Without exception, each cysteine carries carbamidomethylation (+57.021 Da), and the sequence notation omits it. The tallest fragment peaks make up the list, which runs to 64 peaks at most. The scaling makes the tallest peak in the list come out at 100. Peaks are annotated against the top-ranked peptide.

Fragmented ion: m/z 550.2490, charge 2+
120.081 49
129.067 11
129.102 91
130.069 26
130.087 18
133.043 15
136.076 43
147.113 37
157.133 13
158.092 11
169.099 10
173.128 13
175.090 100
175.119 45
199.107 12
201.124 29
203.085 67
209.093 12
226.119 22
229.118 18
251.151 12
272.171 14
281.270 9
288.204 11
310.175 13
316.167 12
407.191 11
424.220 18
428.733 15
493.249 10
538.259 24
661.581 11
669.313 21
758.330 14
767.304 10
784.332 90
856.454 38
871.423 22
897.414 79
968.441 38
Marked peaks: 129.102 is y1-18 | 130.087 is y1-17 | 136.076 is imm(Y) | 147.113 is y1 | 175.090 is a2 | 201.124 is LN(deam)-28 internal | 203.085 is b2 | 229.118 is LN(deam) internal | 310.175 is y2 | 316.167 is b3 | 407.191 is y3-17 | 424.220 is y3 | 538.259 is y4 | 669.313 is y5 | 767.304 is y6-17 | 784.332 is y6 | 897.414 is y7 | 968.441 is y8
Interpretation: MALN(deam)MNNYK, probability 0.95
Modifications: deamidation on N4
Formula: C46H74N12O15S2
Calculated monoisotopic mass: 1098.4838 Da
Share of listed intensity explained: 65%
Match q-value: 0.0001
Taxon: Homo sapiens
Precursor neutral mass: 1098.483 Da
Residues the ladder does not order: none

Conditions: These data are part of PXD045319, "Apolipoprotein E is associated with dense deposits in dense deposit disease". Sampled organism(s): Homo sapiens. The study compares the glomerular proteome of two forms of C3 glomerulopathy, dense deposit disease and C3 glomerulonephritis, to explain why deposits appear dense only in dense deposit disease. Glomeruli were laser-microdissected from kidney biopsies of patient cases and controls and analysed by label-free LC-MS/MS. Sample details: material: laser-microdissected glomeruli (FFPE kidney biopsy). The sample was digested using trypsin.